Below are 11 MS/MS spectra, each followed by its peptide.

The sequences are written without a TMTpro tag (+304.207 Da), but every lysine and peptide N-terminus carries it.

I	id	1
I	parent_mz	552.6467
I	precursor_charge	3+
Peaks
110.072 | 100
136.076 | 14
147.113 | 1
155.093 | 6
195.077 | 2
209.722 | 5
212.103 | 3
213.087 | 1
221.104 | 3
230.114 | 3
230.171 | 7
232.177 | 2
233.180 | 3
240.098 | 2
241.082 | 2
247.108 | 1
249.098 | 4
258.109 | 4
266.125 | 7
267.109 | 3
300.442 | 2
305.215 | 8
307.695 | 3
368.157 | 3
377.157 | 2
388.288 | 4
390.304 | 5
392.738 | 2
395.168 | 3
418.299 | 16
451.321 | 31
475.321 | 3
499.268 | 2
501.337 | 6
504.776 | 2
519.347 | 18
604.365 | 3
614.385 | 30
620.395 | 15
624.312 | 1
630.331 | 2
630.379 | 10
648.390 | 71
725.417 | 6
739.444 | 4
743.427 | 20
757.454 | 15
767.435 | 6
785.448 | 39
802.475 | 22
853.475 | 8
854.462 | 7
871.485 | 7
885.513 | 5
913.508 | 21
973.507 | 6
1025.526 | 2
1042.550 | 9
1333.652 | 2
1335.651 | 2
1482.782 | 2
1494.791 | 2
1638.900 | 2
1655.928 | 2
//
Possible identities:
1. LTEHQEYK, 99%
Backbone bonds with an ion: 7 of 7 | Order taken from the database: none
Labelled peaks: 110.072 -> immonium H, 648.390 -> b3, 785.448 -> b4, 451.321 -> y1, 614.385 -> y2, 913.508 -> b5, 743.427 -> y3, 519.347 -> b2, 418.299 -> b1, 757.454 -> a4, 620.395 -> a3, 136.076 -> immonium Y, 630.379 -> b3-H2O, 1042.550 -> b6, 305.215 -> intact tag, 853.475 -> y4-H2O, 266.125 -> HQ internal, 871.485 -> y4, 854.462 -> y4-NH3, 725.417 -> y3-H2O, 767.435 -> b4-H2O, 501.337 -> b2-H2O, 885.513 -> a5, 390.304 -> a1, 258.109 -> QE internal, 249.098 -> EH-H2O internal, 368.157 -> TEH internal, 395.168 -> EHQ internal, 267.109 -> EH internal, 230.114 -> QE-CO internal, 307.695 -> y2++, 240.098 -> QE-H2O internal, 504.776 -> y5++, 377.157 -> EHQ-H2O internal, 1025.526 -> b6-NH3, 1655.928 -> prec

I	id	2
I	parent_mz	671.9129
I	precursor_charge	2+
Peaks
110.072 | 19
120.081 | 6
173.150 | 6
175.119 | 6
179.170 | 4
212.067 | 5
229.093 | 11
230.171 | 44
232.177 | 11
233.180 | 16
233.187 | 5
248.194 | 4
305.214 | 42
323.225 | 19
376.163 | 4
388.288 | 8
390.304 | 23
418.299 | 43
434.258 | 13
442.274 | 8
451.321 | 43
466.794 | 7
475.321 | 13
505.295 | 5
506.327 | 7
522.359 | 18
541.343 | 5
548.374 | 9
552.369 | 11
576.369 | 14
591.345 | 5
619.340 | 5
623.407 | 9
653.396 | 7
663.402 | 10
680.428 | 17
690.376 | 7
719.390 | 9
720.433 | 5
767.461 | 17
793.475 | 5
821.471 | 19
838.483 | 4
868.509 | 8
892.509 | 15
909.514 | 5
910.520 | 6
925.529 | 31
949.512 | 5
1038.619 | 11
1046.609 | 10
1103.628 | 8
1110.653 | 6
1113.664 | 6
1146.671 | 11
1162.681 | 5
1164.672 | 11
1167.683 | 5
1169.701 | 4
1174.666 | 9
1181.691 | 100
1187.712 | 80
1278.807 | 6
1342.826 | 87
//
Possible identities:
1. LGTSGTAK, 99%
Backbone bonds with an ion: 7 of 7 | Order taken from the database: none
Labelled peaks: 1342.826 -> prec, 451.321 -> y1, 418.299 -> b1, 305.214 -> intact tag, 925.529 -> y7, 390.304 -> a1, 821.471 -> b6, 522.359 -> y2, 767.461 -> y5, 680.428 -> y4, 892.509 -> b7, 576.369 -> b3, 475.321 -> b2, 663.402 -> b4, 623.407 -> y3, 548.374 -> a3, 868.509 -> y6, 793.475 -> a6

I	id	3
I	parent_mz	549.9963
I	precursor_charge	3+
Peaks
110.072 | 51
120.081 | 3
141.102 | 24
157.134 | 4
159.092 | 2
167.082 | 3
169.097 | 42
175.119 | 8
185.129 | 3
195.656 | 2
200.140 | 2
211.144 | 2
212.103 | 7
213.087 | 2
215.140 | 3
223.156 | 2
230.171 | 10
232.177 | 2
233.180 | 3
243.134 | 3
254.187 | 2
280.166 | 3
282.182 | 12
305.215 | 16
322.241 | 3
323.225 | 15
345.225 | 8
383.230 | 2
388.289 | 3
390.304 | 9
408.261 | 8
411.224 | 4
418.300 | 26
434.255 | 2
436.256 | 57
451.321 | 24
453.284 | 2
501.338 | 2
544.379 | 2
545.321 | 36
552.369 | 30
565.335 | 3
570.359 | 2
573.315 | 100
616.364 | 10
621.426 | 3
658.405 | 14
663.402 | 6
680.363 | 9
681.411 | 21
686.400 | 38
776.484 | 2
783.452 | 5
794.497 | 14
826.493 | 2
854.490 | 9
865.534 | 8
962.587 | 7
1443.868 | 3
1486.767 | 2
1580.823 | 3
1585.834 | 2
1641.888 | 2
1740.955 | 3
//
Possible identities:
1. MHLPALETK, 99%
Backbone bonds with an ion: 8 of 8 | Order taken from the database: none
Labelled peaks: 573.315 -> b2, 436.256 -> b1, 110.072 -> immonium H, 169.097 -> PA internal, 686.400 -> b3, 545.321 -> a2, 552.369 -> y2, 451.321 -> y1, 141.102 -> PA-CO internal, 681.411 -> y3, 305.215 -> intact tag, 794.497 -> y4, 658.405 -> a3, 282.182 -> LPA internal, 854.490 -> b5, 408.261 -> a1, 865.534 -> y5, 962.587 -> y6, 663.402 -> y3-H2O, 783.452 -> b4, 157.134 -> AL-CO internal, 411.224 -> PALE internal, 243.134 -> LE internal, 185.129 -> AL internal, 215.140 -> LE-CO internal, 211.144 -> LP internal, 826.493 -> a5, 776.484 -> y4-H2O

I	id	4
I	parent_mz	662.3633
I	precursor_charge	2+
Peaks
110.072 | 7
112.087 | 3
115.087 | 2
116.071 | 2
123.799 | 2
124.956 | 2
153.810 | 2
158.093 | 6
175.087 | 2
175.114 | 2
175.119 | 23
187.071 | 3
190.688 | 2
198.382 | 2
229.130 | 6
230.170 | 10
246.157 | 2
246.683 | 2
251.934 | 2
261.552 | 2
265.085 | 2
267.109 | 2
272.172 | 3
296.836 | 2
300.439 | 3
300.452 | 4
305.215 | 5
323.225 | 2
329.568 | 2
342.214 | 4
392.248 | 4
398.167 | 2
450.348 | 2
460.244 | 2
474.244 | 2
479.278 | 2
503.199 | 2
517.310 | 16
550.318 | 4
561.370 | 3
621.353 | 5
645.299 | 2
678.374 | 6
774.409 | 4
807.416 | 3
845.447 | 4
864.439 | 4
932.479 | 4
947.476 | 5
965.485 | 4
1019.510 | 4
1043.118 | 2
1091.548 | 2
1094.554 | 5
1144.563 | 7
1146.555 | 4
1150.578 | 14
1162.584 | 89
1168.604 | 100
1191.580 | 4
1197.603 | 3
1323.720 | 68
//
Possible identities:
1. SSAAGEGTLAR, 99%
Backbone bonds with an ion: 10 of 10 | Order taken from the database: none
Labelled peaks: 1323.720 -> prec, 175.119 -> y1, 517.310 -> y5, 678.374 -> b5, 158.093 -> y1-NH3, 229.130 -> y2-NH3, 621.353 -> b4, 947.476 -> b8-H2O, 305.215 -> intact tag, 774.409 -> y8, 864.439 -> b7, 845.447 -> y9, 965.485 -> b8, 932.479 -> y10, 392.248 -> b1, 342.214 -> y3-NH3, 550.318 -> b3, 807.416 -> b6, 112.087 -> immonium R-NH3, 479.278 -> b2, 246.157 -> y2

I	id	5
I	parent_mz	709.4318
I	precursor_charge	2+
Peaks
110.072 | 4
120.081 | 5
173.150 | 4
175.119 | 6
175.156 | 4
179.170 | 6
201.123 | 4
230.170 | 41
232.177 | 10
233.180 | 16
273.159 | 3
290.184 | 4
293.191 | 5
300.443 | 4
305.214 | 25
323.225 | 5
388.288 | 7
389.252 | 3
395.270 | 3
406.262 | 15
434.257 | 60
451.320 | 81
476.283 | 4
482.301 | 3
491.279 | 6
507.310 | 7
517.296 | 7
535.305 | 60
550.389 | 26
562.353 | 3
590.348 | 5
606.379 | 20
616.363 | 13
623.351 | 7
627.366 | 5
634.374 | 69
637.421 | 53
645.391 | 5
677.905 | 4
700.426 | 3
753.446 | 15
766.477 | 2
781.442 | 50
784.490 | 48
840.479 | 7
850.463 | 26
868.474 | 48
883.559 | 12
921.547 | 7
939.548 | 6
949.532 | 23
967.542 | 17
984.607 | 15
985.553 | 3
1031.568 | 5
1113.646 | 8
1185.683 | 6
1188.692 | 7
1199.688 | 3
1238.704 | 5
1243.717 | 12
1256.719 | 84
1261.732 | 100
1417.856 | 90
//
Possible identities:
1. ETVFSVK, 99%
Backbone bonds with an ion: 6 of 6 | Order taken from the database: none
Labelled peaks: 1417.856 -> prec, 451.320 -> y1, 634.374 -> b3, 434.257 -> b1, 535.305 -> b2, 637.421 -> y3, 781.442 -> b4, 784.490 -> y4, 868.474 -> b5, 550.389 -> y2, 850.463 -> b5-H2O, 305.214 -> intact tag, 949.532 -> b6-H2O, 606.379 -> a3, 967.542 -> b6, 406.262 -> a1, 984.607 -> y6, 753.446 -> a4, 616.363 -> b3-H2O, 883.559 -> y5, 840.479 -> a5, 517.296 -> b2-H2O, 507.310 -> a2, 939.548 -> a6, 120.081 -> immonium F, 201.123 -> TV internal, 700.426 -> prec-H2O++, 766.477 -> y4-H2O

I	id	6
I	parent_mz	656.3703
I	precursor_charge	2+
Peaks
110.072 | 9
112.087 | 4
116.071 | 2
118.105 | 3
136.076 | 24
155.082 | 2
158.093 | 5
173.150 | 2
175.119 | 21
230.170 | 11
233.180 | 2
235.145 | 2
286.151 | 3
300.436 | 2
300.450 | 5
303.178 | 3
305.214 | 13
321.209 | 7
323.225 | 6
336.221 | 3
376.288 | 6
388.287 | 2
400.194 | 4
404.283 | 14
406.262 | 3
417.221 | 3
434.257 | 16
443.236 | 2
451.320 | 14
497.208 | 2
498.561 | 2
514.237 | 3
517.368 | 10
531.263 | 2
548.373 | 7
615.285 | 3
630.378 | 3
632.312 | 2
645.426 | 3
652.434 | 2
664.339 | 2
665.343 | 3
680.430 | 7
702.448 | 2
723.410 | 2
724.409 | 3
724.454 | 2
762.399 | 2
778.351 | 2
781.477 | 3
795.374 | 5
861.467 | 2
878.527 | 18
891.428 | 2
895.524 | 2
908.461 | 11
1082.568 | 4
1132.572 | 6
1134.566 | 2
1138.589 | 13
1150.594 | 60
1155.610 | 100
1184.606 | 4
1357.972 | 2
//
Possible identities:
1. VIYTNNQR, 99%
Backbone bonds with an ion: 7 of 7 | Order taken from the database: none
Labelled peaks: 136.076 -> immonium Y, 175.119 -> y1, 404.283 -> b1, 305.214 -> intact tag, 908.461 -> y7, 517.368 -> b2, 680.430 -> b3, 376.288 -> a1, 795.374 -> y6, 158.093 -> y1-NH3, 112.087 -> immonium R-NH3, 400.194 -> y3-NH3, 781.477 -> b4, 514.237 -> y4-NH3, 303.178 -> y2, 417.221 -> y3, 286.151 -> y2-NH3, 615.285 -> y5-NH3, 632.312 -> y5, 895.524 -> b5, 891.428 -> y7-NH3, 531.263 -> y4, 652.434 -> a3, 778.351 -> y6-NH3

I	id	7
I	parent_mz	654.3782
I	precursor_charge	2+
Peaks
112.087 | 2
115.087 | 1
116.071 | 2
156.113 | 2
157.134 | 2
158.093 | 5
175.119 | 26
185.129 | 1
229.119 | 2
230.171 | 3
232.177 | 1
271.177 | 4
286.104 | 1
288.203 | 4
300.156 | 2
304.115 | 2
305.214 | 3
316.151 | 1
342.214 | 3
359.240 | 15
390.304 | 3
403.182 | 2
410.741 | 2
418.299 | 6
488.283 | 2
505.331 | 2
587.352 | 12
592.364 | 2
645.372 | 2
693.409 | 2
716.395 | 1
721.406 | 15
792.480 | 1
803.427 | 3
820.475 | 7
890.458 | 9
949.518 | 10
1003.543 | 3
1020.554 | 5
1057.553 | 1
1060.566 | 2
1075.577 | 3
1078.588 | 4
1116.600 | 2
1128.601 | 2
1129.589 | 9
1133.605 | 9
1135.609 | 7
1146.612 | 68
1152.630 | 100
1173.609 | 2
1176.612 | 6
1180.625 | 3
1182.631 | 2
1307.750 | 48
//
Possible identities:
1. LSSEVEALR, 99%
Backbone bonds with an ion: 8 of 8 | Order taken from the database: none
Labelled peaks: 1307.750 -> prec, 175.119 -> y1, 721.406 -> b4, 359.240 -> y3, 587.352 -> y5, 949.518 -> b6, 890.458 -> y8, 820.475 -> b5, 418.299 -> b1, 1020.554 -> b7, 158.093 -> y1-NH3, 271.177 -> y2-NH3, 288.203 -> y2, 305.214 -> intact tag, 390.304 -> a1, 803.427 -> y7, 342.214 -> y3-NH3, 592.364 -> b3, 505.331 -> b2, 112.087 -> immonium R-NH3, 693.409 -> a4, 488.283 -> y4, 645.372 -> prec-H2O++, 304.115 -> SSE internal, 300.156 -> VEA internal, 403.182 -> SSEV internal, 286.104 -> SSE-H2O internal, 316.151 -> SEV internal, 716.395 -> y6, 792.480 -> a5

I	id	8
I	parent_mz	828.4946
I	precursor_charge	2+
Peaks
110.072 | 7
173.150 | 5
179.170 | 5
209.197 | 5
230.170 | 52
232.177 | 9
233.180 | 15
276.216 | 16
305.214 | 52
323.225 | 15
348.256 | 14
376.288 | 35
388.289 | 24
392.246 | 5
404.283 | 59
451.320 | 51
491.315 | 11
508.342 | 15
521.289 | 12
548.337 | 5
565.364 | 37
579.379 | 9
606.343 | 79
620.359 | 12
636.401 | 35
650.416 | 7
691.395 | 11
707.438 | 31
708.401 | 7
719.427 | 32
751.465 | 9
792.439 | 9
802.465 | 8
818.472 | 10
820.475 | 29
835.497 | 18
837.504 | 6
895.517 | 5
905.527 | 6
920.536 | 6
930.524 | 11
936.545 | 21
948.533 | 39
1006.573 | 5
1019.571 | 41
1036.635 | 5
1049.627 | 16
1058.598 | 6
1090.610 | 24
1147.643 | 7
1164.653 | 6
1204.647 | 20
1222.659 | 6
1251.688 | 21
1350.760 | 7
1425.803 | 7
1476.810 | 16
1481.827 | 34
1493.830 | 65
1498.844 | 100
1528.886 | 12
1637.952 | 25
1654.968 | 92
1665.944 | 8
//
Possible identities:
1. SEVATLTAAGK, 90%
Backbone bonds with an ion: 10 of 10 | Order taken from the database: none
Labelled peaks: 305.214 -> intact tag, 451.320 -> y1, 508.342 -> y2, 620.359 -> b3, 521.289 -> b2, 491.315 -> y2-NH3, 691.395 -> b4, 579.379 -> y3, 792.439 -> b5, 751.465 -> y5, 650.416 -> y4, 905.527 -> b6, 392.246 -> b1, 1006.573 -> b7, 1036.635 -> y8

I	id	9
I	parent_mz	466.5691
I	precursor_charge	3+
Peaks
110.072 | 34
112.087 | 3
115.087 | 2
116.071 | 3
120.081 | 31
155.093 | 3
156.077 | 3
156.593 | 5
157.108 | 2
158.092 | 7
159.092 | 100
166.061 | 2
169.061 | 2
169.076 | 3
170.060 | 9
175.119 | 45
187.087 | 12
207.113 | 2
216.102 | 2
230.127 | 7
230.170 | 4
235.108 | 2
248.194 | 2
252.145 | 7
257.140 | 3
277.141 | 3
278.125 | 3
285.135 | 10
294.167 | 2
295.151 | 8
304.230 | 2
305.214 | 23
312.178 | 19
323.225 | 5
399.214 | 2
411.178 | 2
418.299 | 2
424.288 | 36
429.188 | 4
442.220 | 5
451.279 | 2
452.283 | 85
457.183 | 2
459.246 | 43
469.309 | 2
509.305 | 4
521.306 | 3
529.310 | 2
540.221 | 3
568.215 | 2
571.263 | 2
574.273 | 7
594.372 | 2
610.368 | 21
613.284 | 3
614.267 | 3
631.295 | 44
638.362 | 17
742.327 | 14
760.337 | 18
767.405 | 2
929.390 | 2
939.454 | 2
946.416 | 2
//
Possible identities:
1. FWEGDFHR, 99%
Backbone bonds with an ion: 7 of 7 | Order taken from the database: none
Labelled peaks: 159.092 -> immonium W, 452.283 -> b1, 175.119 -> y1, 631.295 -> y5, 459.246 -> y3, 424.288 -> a1, 110.072 -> immonium H, 120.081 -> immonium F, 305.214 -> intact tag, 610.368 -> a2, 312.178 -> y2, 760.337 -> y6, 638.362 -> b2, 742.327 -> y6-H2O, 285.135 -> FH internal, 295.151 -> y2-NH3, 574.273 -> y4, 230.127 -> y3++, 158.092 -> y1-NH3, 156.593 -> y2++, 442.220 -> y3-NH3, 614.267 -> y5-NH3, 112.087 -> immonium R-NH3, 257.140 -> FH-CO internal, 613.284 -> y5-H2O, 946.416 -> y7, 157.108 -> y1-H2O, 294.167 -> y2-H2O, 457.183 -> GDFH internal, 929.390 -> y7-NH3, 939.454 -> b5, 767.405 -> b3

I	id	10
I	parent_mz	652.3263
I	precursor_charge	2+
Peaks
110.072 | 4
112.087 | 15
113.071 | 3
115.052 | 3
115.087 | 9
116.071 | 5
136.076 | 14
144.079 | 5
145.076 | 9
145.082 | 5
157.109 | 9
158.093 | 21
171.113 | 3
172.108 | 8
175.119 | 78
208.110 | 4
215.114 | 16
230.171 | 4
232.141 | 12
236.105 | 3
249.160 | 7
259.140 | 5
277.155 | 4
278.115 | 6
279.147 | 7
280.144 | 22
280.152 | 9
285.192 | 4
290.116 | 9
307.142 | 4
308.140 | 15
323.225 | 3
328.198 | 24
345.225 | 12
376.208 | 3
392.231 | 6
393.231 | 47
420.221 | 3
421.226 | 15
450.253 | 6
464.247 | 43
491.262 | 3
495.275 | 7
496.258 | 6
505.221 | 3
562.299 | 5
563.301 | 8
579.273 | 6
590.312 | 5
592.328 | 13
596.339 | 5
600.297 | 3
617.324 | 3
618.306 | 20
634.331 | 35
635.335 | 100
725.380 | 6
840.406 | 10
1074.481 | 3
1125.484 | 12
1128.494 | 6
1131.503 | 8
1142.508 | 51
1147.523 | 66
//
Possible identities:
1. GSFEDSTTR, 98%
Backbone bonds with an ion: 4 of 8 | Order taken from the database: G1-F3, S6-T8
Labelled peaks: 175.119 -> y1, 464.247 -> y4, 158.093 -> y1-NH3, 112.087 -> immonium R-NH3, 840.406 -> b5, 157.109 -> y1-H2O, 579.273 -> y5, 725.380 -> b4, 259.140 -> y2-NH3, 596.339 -> b3

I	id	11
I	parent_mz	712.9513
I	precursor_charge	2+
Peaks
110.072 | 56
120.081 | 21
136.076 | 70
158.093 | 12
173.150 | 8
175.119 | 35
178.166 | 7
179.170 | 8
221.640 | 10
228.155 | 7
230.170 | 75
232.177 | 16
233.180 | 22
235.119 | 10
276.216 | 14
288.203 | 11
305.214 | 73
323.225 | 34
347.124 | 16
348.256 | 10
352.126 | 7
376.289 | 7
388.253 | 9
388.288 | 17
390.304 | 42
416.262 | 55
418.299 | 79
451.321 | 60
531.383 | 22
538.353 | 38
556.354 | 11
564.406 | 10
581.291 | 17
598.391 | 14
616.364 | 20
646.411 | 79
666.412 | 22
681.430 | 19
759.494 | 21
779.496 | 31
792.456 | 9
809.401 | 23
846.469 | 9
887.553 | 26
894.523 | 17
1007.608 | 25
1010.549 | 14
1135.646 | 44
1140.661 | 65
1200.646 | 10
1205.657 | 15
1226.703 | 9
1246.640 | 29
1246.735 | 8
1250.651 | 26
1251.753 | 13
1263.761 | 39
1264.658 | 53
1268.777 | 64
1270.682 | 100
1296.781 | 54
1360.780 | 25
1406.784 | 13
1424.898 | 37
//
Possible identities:
1. ILDLQSK, 99%
Backbone bonds with an ion: 6 of 6 | Order taken from the database: none
Labelled peaks: 646.411 -> b3, 418.299 -> b1, 305.214 -> intact tag, 451.321 -> y1, 390.304 -> a1, 538.353 -> y2, 1424.898 -> prec, 779.496 -> y4, 887.553 -> b5, 1007.608 -> y6, 531.383 -> b2, 666.412 -> y3, 759.494 -> b4, 894.523 -> y5

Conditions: This one is from Homo sapiens. Peptides were produced with trypsin as the protease. Measurements were performed with Q Exactive HF-X as the instrument. Fragments with a clear isotope pattern were recalculated as singly charged ions.